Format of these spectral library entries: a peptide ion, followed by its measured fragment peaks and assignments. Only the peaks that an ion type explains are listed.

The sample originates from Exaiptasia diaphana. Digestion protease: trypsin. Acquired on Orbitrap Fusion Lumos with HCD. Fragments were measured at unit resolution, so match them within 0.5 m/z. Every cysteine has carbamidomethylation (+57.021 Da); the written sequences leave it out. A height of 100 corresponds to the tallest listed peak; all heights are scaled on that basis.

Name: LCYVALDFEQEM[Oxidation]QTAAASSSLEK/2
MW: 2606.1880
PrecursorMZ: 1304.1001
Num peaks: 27
136.06 33 imm(Y)
258.15 16 y2-H2O
274.15 100 b2
276.22 20 y2
389.28 16 y3
437.27 87 b3
438.27 18 b3 isotope
476.33 25 y4
508.34 37 a4
536.31 29 b4
563.35 37 y5
579.32 22 a5
607.37 38 b5
650.41 68 y6
651.36 21 y6 isotope
720.40 15 b6
721.42 72 y7
722.41 29 y7 isotope
792.46 65 y8
793.46 27 y8 isotope
863.50 48 y9
864.45 19 y9 isotope
964.54 48 y10
965.52 23 y10 isotope
1092.58 26 y11
1239.63 29 b10 or y12
1368.68 17 y13 or b11
Match probability: 0.99

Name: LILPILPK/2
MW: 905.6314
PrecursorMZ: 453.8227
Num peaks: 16
129.23 23 y1-H2O
147.20 14 y1
199.22 100 a2
226.23 15 y2-H2O
227.21 52 b2
244.21 57 y2
284.32 23 y5++
339.31 12 y3-H2O
340.41 14 b3
357.30 23 y3
409.35 15 a4
437.36 27 b4
567.47 44 y5
568.45 14 y5 isotope
680.53 46 y6
681.51 17 y6 isotope
Match probability: 0.99

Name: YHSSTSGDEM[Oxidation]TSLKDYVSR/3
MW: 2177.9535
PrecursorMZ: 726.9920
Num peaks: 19
175.13 22 y1
244.21 14 y2-H2O
273.22 26 a2
301.17 100 b2
388.27 13 b3
524.39 33 y4
639.36 38 y5
640.53 13 y5 isotope
663.27 15 b6
673.00 32 y11++
767.47 30 y6
802.60 15 y14++
853.16 13 y15++
880.61 19 y7
896.68 17 y16++
940.29 47 y17++
967.59 22 y8
968.61 15 y8 isotope
1068.66 24 y9
Match probability: 0.99